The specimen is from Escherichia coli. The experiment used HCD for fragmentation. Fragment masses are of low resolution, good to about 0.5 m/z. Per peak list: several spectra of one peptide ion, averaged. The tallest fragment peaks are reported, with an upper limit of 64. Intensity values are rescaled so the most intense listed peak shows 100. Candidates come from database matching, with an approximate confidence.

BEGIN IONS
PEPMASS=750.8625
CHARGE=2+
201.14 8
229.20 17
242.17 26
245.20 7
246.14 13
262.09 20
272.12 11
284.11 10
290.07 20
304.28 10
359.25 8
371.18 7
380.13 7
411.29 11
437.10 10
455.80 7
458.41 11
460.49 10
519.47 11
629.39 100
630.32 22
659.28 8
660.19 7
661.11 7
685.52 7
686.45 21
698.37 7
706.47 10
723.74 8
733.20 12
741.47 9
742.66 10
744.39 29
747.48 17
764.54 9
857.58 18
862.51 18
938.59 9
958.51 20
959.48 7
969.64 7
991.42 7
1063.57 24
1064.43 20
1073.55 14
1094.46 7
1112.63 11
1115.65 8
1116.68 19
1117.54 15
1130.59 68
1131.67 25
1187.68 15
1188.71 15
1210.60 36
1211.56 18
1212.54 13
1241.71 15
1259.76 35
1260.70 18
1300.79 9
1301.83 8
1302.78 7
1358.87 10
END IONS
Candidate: AAVEGDTLDPEVER - 99%
Molecular formula: C62H101N17O26 | Calculated mass: 1499.7104 Da | Bond coverage: 9 of 13 | Protein match: L-fucose mutarotase (fucU, P0AEN8) | Position in protein: 74-87 | Organism: Escherichia coli | Order taken from the database: A1-V3, E11-V12, E13-R14
Fragment assignments: b3 (242.17), y2 (304.28), b4 (371.18), y5 (629.39), y5 M+1 (630.32), y6 (744.39), y7 (857.58), y8 (958.51), y8 M+1 (959.48), b10 (969.64), y9 (1073.55), y10 (1130.59), y10 M+1 (1131.67), y11 (1259.76), y11 M+1 (1260.70)